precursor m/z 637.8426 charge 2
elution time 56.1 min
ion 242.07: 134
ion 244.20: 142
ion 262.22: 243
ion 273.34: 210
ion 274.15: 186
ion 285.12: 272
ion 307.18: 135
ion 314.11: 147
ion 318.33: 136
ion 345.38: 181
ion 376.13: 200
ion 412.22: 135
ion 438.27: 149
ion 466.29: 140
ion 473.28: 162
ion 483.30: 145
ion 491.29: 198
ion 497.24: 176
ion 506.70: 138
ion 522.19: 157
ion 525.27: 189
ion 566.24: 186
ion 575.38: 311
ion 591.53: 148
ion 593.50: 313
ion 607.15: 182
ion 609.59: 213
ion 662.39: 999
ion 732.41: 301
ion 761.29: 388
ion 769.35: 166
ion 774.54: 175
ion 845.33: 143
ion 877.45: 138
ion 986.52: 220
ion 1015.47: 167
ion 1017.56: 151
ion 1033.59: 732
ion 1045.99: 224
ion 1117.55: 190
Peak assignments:
y3+ 345.38
y5+ 575.38
y6+ 662.39
y7+ 761.29
y10+ 1033.59
b2+ 242.07
b5-NH3+ 497.24
Top hit: IQNGTVSE(me)SAVR
Estimated confidence: very likely
PTMs: methylation on E8 | Formula: C52H91N17O20 | Precursor mass error: +6.3 ppm | Bond coverage: 5 of 11 | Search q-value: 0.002 | Measured neutral mass: 1273.671 Da | Residues whose order the peaks leave open: I1-Q2, N3-T5, E8-S9, A10-R12

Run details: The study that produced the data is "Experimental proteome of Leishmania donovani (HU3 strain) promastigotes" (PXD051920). In terms of species, the sample is from Leishmania donovani. Conditions of this sample: strain: HU3; material: promastigote cells; time: mid-logarithmic growth phase; medium: RPMI with 10% fetal bovine serum and hemin. Peptides were generated by digestion with trypsin. The experiment used LTQ Orbitrap Velos as its mass spectrometer. Fragments were measured at unit resolution, so match them within 0.5 m/z.